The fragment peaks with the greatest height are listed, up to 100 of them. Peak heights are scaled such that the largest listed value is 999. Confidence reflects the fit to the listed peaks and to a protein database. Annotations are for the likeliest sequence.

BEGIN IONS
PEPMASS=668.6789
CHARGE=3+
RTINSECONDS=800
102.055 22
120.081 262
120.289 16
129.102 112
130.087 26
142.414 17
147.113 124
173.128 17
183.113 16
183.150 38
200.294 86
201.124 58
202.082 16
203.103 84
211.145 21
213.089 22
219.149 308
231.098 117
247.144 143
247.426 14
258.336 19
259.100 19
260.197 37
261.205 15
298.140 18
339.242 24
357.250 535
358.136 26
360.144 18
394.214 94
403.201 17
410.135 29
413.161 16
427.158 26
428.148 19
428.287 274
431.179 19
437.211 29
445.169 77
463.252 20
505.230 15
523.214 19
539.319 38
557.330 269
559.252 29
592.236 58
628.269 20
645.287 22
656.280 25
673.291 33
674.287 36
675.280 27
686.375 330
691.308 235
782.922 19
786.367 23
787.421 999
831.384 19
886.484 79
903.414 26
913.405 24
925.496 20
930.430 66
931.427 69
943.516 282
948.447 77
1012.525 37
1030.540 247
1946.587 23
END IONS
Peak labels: 147.11 is y(1) +K, 260.20 is y(2) +L, 357.25 is y(3) +P, 428.29 is y(4) +A, 557.33 is y(5) +E, 686.38 is y(6) +E, 787.42 is y(7) +T, 394.21 is y(7)++, 886.48 is y(8) +V, 943.52 is y(9) +G, 1030.54 is y(10) +S, 129.10 is y(1)-H2O, 130.09 is y(1)-NH3, 339.24 is y(3)-H2O, 539.32 is y(5)-H2O, 925.50 is y(9)-H2O, 463.25 is y(9)-H2O++, 1012.53 is y(10)-H2O, 173.13 is int. LS-CO, 183.11 is int. LS-H2O, 183.15 is int. PL-CO, 201.12 is int. LS, 202.08 is int. SN, 203.10 is int. TE-CO, 211.15 is int. PL, 213.09 is int. TE-H2O, 219.15 is int. VF-CO, 231.10 is int. TE, 247.14 is int. VF, 298.14 is int. EAP, 358.14 is int. NGAD, 431.18 is int. TEEA, 102.06 is imm E, 120.08 is imm F
Top hit: [+42.0106]-KVFSNGADLSGVTEEAPLK [0.98]
PTMs: acetylation on the N-terminus
Precursor error: -3.1 ppm
Matched intensity: 79%
Bonds covered: 10 of 18
Residues whose order the peaks leave open: K1-L9

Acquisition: Organism: Homo sapiens. MS/MS fragmentation: HCD.